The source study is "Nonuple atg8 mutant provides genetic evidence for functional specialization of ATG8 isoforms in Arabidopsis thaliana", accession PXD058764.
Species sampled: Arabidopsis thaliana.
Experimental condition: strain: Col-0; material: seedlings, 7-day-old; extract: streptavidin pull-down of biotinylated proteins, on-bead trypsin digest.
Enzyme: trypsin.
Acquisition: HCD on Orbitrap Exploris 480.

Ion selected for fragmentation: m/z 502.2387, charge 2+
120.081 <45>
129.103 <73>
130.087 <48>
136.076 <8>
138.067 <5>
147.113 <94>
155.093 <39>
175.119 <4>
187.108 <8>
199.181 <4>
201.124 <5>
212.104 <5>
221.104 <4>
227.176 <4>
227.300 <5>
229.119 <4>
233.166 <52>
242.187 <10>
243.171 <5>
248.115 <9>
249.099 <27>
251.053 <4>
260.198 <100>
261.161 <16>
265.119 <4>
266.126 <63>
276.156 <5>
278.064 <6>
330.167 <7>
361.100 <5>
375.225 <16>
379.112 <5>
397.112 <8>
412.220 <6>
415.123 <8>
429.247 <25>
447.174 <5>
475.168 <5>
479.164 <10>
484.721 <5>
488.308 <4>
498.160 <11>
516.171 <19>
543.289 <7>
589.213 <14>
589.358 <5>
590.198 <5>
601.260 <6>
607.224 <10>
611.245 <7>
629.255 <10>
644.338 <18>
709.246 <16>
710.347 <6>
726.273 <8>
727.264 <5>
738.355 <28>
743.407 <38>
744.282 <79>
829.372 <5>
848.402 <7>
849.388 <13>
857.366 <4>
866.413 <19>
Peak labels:
y1 147.113
y2 260.198
y3 375.225
y4 488.308
y5 589.358
y6 738.355
y7 866.413
b2 266.126
b3 415.123
b4 516.171
b5 629.255
b6 744.282
b7 857.366
y1-H2O 129.103
y1-NH3 130.087
y2-H2O 242.187
y2-NH3 243.171
y7-H2O 848.402
y7-NH3 849.388
b2-H2O 248.115
b2-NH3 249.099
b3-H2O 397.112
b4-H2O 498.160
b5-H2O 611.245
b6-H2O 726.273
a5 601.260
a7 829.372
ID-CO internal 201.124
ID internal 229.119
C(+45.99)T internal 251.053
QC(+45.99) internal 278.064
TID internal 330.167
QC(+45.99)T-H2O internal 361.100
QC(+45.99)T internal 379.112
C(+45.99)TID internal 479.164
Candidates:
- HQC(+45.99)TIDLK, probability 99%
Molecular formula: C41H70N12O13S2; Precursor mass error: +0.2 ppm; Share of listed intensity explained: 66%; Bonds covered: 7 of 7; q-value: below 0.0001; Measured neutral mass: 1002.463 Da; Stretches of unproven order: none